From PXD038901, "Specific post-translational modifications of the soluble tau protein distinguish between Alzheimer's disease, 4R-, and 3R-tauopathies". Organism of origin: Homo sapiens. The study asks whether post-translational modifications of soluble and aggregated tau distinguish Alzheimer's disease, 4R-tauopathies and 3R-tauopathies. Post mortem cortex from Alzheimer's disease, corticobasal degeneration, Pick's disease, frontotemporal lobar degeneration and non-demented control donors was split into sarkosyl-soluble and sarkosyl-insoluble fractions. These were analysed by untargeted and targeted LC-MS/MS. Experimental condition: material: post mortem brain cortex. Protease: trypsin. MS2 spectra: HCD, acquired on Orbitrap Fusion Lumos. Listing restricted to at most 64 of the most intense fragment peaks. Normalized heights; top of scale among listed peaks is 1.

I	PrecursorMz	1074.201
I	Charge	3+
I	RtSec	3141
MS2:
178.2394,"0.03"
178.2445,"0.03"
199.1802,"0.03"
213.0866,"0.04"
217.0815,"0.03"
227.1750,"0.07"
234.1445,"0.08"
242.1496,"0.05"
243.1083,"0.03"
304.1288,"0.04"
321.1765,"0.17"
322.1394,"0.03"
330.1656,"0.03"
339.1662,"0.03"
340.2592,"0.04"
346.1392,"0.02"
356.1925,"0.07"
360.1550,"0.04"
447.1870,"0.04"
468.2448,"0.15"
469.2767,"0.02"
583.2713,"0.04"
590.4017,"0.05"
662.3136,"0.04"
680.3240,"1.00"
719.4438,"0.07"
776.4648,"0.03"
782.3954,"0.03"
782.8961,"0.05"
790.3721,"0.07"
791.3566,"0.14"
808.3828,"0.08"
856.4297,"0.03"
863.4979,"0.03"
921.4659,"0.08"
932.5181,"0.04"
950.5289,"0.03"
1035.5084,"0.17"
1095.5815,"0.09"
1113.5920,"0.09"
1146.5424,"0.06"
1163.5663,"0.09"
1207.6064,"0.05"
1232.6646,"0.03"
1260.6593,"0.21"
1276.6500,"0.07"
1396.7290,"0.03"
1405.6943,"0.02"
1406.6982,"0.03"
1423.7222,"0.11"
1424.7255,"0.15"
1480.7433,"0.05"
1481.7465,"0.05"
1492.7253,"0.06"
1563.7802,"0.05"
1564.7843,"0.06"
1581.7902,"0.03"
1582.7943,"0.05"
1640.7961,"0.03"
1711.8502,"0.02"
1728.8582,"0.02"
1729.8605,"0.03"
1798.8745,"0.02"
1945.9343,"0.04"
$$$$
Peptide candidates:
1. ILILHEGSSYFYGTFSELQNLQPDFSSK - 99%
Calculated monoisotopic mass: 3219.5764 Da | Matched intensity: 93% | Organism: Homo sapiens | Order taken from the database: L4-H5, S27-K28
Fragment assignments: {"y(6)": 680.3240, "b(11)": 1260.6593, "y(3)": 321.1765, "y(9)": 1035.5084, "b(12) 13C": 1424.7255, "y(4)": 468.2448, "y(7)-NH3": 791.3566, "b(12)": 1423.7222, "b(10)": 1113.5920, "y(10)": 1163.5663, "b(10)-H2O": 1095.5815, "y(8)": 921.4659, "y(2)": 234.1445, "y(7)": 808.3828, "internal LQN": 356.1925, "y(11)": 1276.6500, "b(2)": 227.1750, "y(7)-H2O": 790.3721, "b(6)": 719.4438, "b(14)-H2O 13C": 1564.7843, "y(13)": 1492.7253, "y(10)-NH3": 1146.5424, "b(13) 13C": 1481.7465, "internal LQ": 242.1496, "b(14)-H2O": 1563.7802, "b(13)": 1480.7433, "b(5)": 590.4017, "b(14)-H2O^2 13C": 782.8961, "b(14) 13C": 1582.7943, "y(6)-H2O": 662.3136, "internal PDF": 360.1550, "b(3)": 340.2592, "internal PD": 213.0866, "b(9)-H2O": 932.5181, "internal YGT-H2O": 304.1288, "y(5)": 583.2713, "internal PDFS": 447.1870, "b(14)": 1581.7902, "b(8)": 863.4979, "y(12) 13C": 1406.6982, "internal SE": 217.0815, "b(9)": 950.5289, "a(2)": 199.1802, "internal QN": 243.1083, "b(7)": 776.4648, "internal SEL": 330.1656, "internal YGT": 322.1394, "b(14)-H2O^2": 782.3954, "b(15) 13C": 1729.8605, "a(11)": 1232.6646, "internal LQNL": 469.2767, "b(15)": 1728.8582, "y(12)": 1405.6943}